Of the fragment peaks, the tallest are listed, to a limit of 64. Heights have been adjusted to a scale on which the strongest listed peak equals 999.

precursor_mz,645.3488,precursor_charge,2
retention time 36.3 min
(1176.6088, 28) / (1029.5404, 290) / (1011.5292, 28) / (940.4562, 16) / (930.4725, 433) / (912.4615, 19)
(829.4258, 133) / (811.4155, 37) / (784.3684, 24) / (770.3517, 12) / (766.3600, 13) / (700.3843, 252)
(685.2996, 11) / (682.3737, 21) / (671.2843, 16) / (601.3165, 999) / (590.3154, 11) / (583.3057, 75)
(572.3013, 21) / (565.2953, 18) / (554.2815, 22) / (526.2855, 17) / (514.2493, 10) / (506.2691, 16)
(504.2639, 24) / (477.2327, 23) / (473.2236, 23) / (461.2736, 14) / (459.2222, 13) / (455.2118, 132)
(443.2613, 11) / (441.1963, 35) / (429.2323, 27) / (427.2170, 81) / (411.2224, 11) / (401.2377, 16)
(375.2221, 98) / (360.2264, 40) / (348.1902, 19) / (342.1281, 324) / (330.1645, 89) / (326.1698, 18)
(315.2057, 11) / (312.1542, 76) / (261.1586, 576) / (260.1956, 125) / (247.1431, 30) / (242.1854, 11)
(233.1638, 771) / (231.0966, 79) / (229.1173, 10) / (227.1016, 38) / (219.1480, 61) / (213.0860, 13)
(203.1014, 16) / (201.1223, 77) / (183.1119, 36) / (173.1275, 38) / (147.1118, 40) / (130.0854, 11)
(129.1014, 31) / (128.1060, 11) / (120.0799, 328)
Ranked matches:
* LFVTEVPEDLK - 99%
Explained intensity: 96%
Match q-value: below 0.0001
From protein: HPt domain-containing protein (Fjoh_4985, A5F9Y4)
Location: 27-37
Order not fixed by the main ion series: none
Fragment ions:
120.0799 → immonium F
129.1014 → y1-H2O
130.0854 → y1-NH3
147.1118 → y1
173.1275 → internal VT-CO
183.1119 → internal VT-H2O
201.1223 → internal VT
203.1014 → internal TE-CO
213.0860 → internal TE-H2O
219.1480 → internal FV-CO
227.1016 → internal PE
229.1173 → internal EV
231.0966 → internal TE
233.1638 → a2
242.1854 → y2-H2O
247.1431 → internal FV
260.1956 → y2
261.1586 → b2
312.1542 → internal VTE-H2O
326.1698 → internal EVP
330.1645 → internal VTE
342.1281 → internal PED
348.1902 → internal FVT
360.2264 → b3
375.2221 → y3
427.2170 → internal TEVP
429.2323 → internal VTEV
441.1963 → internal VPED
443.2613 → b4-H2O
455.2118 → internal EVPE
461.2736 → b4
477.2327 → internal FVTE
504.2639 → y4
506.2691 → y9-H2O^2
572.3013 → b5-H2O
583.3057 → y5-H2O
590.3154 → b5
601.3165 → y5
682.3737 → y6-H2O
700.3843 → y6
811.4155 → y7-H2O
829.4258 → y7
912.4615 → y8-H2O
930.4725 → y8
1011.5292 → y9-H2O
1029.5404 → y9
1176.6088 → y10

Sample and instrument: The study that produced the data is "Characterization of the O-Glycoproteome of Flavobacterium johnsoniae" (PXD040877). The sample analysed here came from Flavobacterium johnsoniae UW101. Experimental condition: strain: UW101; material: soluble fraction; extract: SDS-PAGE gel bands, trypsin digest. For digestion, trypsin was used. Acquisition instrument: Orbitrap Fusion Lumos.